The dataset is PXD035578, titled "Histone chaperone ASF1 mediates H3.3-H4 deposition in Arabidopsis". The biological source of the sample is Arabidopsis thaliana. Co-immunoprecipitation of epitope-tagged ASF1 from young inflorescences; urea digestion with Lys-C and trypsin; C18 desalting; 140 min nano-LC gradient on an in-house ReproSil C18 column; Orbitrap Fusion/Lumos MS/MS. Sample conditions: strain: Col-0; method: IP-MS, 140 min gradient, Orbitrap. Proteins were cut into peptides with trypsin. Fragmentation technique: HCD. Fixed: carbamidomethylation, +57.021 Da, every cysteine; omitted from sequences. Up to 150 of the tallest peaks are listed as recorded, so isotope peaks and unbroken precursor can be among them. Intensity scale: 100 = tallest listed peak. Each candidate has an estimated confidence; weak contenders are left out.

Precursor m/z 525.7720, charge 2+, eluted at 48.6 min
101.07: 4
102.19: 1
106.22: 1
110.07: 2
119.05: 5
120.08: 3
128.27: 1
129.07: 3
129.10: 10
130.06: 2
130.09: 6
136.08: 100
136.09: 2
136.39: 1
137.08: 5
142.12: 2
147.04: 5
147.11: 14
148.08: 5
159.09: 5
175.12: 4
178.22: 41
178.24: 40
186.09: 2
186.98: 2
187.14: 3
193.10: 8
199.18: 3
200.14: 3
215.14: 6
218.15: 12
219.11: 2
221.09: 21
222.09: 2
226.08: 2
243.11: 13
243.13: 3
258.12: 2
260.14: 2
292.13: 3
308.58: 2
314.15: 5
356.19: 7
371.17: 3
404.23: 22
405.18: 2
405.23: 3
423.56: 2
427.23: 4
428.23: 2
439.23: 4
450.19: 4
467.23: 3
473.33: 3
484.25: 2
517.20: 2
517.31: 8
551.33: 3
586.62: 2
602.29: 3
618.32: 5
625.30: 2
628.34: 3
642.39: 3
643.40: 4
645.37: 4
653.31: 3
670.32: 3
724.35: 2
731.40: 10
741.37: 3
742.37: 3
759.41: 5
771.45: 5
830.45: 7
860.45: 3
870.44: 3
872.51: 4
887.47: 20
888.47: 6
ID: YGANQLWAK (confidence 99%)
Modified residues: none | Molecular formula: C49H71N13O13 | Share of listed intensity explained: 58% | Neutral mass: 1049.529 Da | Order not shown by the fragments: none
Peaks accounted for: imm Q 101.07, int. GA 129.07, y1-H2O 129.10, y1-NH3 130.09, imm Y 136.08, imm Y isotope 137.08, y1 147.11, imm W 159.09, int. AN 186.09, a2 193.10, y2-H2O 200.14, y2 218.15, b2 221.09, int. NQ 243.11, int. WA 258.12, b3 292.13, int. ANQ 314.15, int. NQL 356.19, int. GANQ 371.17, y3 404.23, y3 isotope 405.23, int. ANQL 427.23, int. QLW 428.23, b5-NH3 517.20, y4 517.31, y5-NH3 628.34, y5 645.37, y6 759.41, y7 830.45, y8-NH3 870.44, y8 887.47, y8 isotope 888.47